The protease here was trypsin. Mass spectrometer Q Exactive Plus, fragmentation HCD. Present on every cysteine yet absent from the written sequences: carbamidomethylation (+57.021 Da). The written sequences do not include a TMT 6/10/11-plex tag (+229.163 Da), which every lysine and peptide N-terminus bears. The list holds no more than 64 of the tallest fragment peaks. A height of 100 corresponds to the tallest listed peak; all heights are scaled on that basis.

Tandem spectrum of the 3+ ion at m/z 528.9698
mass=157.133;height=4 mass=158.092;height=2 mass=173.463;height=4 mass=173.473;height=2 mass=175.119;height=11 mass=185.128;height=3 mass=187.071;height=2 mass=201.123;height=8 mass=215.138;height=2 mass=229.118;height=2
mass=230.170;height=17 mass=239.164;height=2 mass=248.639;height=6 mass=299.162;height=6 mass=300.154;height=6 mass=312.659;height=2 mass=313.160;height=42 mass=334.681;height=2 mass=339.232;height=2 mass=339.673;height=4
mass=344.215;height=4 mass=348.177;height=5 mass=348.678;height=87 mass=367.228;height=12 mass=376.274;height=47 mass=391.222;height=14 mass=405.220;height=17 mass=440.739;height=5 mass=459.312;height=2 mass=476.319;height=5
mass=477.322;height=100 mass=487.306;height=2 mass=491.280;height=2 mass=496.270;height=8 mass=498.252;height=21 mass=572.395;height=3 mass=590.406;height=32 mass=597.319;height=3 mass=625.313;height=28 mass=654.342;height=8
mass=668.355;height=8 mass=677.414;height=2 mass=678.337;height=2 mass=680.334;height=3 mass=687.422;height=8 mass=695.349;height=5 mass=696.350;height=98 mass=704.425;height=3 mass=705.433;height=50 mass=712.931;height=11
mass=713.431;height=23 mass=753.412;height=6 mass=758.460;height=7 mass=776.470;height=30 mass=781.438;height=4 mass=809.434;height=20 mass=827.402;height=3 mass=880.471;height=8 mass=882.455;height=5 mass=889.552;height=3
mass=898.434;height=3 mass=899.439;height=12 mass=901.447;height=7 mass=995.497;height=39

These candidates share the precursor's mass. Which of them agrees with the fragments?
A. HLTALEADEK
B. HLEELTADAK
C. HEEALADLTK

Answer: C
Totals of matched b and y ions: 2 for A, 2 for B and 20 for C.

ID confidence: 99%
Peak assignments: 157.133 (internal AL-CO) | 185.128 (internal AL) | 187.071 (internal AD) | 201.123 (internal DL-CO) | 215.138 (internal LT) | 229.118 (internal DL) | 230.170 (tag ion) | 239.164 (y2++) | 248.639 (b2++) | 300.154 (internal LAD) | 313.160 (b3++) | 339.232 (a1+) | 339.673 (b4-H2O++) | 344.215 (y4-H2O++) | 348.678 (b4++) | 367.228 (b1+) | 376.274 (y1+) | 405.220 (b5++) | 440.739 (b6++) | 459.312 (y2-H2O+) | 477.322 (y2+) | 496.270 (b2+) | 498.252 (b7++) | 572.395 (y3-H2O+) | 590.406 (y3+) | 597.319 (a3+) | 625.313 (b3+) | 668.355 (a4+) | 678.337 (b4-H2O+) | 687.422 (y4-H2O+) | 696.350 (b4+) | 705.433 (y4+) | 758.460 (y5-H2O+) | 776.470 (y5+) | 781.438 (a5+) | 809.434 (b5+) | 880.471 (b6+) | 889.552 (y6+) | 995.497 (b7+)